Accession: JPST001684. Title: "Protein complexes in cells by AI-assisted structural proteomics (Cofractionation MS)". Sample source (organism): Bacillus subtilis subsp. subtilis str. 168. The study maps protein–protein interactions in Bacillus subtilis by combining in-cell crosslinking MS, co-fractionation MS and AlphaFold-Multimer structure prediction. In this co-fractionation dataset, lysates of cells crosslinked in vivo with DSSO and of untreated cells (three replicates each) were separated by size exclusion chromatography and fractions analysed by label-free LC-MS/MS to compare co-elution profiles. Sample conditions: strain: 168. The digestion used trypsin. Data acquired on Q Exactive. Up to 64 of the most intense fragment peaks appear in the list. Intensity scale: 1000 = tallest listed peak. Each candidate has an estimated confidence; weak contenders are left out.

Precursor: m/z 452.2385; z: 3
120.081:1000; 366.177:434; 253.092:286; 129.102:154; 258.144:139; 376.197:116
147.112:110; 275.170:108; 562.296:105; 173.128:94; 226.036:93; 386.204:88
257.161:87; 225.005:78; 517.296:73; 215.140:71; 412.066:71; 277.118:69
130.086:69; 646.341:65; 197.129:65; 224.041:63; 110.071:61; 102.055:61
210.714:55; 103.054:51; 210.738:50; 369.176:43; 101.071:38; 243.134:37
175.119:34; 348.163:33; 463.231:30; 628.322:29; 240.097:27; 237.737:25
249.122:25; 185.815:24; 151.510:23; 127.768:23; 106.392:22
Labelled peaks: 147.112: y(1) +K | 275.170: y(2) +Q | 517.296: y(4) +LE | 646.341: y(5) +E | 253.092: b(2) +DH | 366.177: b(3) +L | 463.231: b(4) +P | 562.296: b(5) +V | 129.102: y(1)-H2O | 130.086: y(1)-NH3 | 257.161: y(2)-H2O | 258.144: y(2)-NH3 | 386.204: y(3)-H2O | 628.322: y(5)-H2O | 348.163: b(3)-H2O | 197.129: int. PV | 215.140: int. EL-CO | 243.134: int. EL | 249.122: int. FE-CO | 277.118: int. FE | 101.071: imm(Q) | 102.055: imm(E) | 110.071: imm(H) | 120.081: imm(F)
Peptide: DHLPVFELEQK - high
Modifications: none
Error: +0.6 ppm
Intensity explained: 78%
Bond coverage: 8 of 10
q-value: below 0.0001
Protein match: Putative sigma L-dependent transcriptional regulator YqiR (yqiR, P54529)
Residues: 610-620